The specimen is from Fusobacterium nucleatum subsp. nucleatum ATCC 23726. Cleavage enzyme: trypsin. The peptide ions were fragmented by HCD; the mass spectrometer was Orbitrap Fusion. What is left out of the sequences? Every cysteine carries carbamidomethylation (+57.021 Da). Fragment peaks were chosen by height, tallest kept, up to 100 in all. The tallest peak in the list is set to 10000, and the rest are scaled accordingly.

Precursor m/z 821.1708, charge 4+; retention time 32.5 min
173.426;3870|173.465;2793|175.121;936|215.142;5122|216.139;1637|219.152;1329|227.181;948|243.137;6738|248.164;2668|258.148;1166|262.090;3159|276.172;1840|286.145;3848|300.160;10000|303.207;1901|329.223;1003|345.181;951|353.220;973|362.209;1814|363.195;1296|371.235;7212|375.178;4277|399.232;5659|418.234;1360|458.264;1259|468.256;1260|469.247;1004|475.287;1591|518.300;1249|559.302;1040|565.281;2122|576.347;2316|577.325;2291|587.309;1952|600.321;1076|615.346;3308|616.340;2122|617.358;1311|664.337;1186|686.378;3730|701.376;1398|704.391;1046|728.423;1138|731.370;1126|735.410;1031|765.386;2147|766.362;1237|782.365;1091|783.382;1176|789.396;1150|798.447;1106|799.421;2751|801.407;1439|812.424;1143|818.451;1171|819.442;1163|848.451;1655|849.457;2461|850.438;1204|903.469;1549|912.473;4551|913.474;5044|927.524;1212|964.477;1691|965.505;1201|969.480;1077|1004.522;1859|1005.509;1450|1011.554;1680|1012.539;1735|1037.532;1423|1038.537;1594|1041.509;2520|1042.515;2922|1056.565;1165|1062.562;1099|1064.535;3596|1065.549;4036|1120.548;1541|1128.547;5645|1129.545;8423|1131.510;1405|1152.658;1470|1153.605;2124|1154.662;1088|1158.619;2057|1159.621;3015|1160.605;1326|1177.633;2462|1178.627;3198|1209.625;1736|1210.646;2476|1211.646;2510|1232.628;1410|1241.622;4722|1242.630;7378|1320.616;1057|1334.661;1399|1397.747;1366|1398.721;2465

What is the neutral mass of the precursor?
Evaluating 4 × (m/z − 1.00728) gives 3280.654 Da.

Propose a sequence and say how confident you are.
SKLEEVYDNQNIIFKEVLDGENQTLNTK
Certainty: 0.99

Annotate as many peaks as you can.
216.139 (b2+), 248.164 (y2+), 329.223 (b3+), 345.181 (y3-NH3+), 362.209 (y3+), 458.264 (b4+), 475.287 (y4+), 559.302 (y5-NH3+), 576.347 (y5+), 587.309 (b5+), 686.378 (b6+), 704.391 (y6+), 735.410 (y19+++), 765.386 (b13-NH3++), 799.421 (y27++++), 801.407 (y7-NH3+), 818.451 (y7+), 849.457 (b7+), 964.477 (b8+), 1004.522 (y9+), 1038.537 (y18++), 1065.549 (y27+++), 1159.621 (y20++), 1232.628 (y11+), 1320.616 (b11+)
Looks chimeric with: IEGVLSEFTVM[Oxidation]DGVK, charge 2, m/z 820.42; its peaks: 243.137 (b2+), 300.160 (b3+), 303.207 (y3+), 418.234 (y4+), 664.337 (y6+), 1241.622 (y11+)